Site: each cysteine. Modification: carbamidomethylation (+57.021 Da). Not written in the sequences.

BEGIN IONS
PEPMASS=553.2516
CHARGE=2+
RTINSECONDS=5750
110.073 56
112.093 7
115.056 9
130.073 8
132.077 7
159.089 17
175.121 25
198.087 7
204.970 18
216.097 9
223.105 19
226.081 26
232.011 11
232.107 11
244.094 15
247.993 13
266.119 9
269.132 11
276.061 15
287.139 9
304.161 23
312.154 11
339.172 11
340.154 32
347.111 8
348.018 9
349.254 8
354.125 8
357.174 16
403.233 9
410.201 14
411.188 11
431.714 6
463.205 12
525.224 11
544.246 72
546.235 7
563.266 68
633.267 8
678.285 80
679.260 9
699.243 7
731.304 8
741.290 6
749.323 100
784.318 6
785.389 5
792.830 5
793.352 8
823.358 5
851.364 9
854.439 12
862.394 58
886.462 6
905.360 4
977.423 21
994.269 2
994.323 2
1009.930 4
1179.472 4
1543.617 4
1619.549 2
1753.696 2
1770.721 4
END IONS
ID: QDLADCVER
How sure: 0.99
Could also be: -
Modifications: only the fixed ones; Elemental formula: C43H72N14O18S; Monoisotopic mass: 1104.4870 Da; Explained intensity: 63%; Backbone bonds with an ion: 8 of 8; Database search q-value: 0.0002; Measured neutral mass: 1104.489 Da
Fragment matches: 175.121 [y1]; 216.097 [a2]; 226.081 [b2-H2O]; 244.094 [b2]; 287.139 [y2-NH3]; 304.161 [y2]; 339.172 [b3-H2O]; 340.154 [b3-NH3]; 357.174 [b3]; 403.233 [y3]; 410.201 [b4-H2O]; 411.188 [b4-NH3]; 431.714 [y7++]; 525.224 [b5-H2O]; 544.246 [precursor-H2O++]; 546.235 [y4-NH3]; 563.266 [y4]; 678.285 [y5]; 731.304 [y6-H2O]; 749.323 [y6]; 784.318 [b7-H2O]; 862.394 [y7]; 977.423 [y8]

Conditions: The study asks how after-ripening, which reduces grain dormancy, changes phosphosignaling in barley embryos during water imbibition. Freshly harvested and after-ripened half-grains were imbibed for 0, 1, 3 and 10 h, and the phosphoproteomes of the dissected embryos were compared. Recorded for this sample: organism: Hordeum vulgare; strain: Golden Promise; material: embryo; extract: phosphopeptide enrichment (HAMMOC, titania). Protease: trypsin. Recorded on TripleTOF 5600.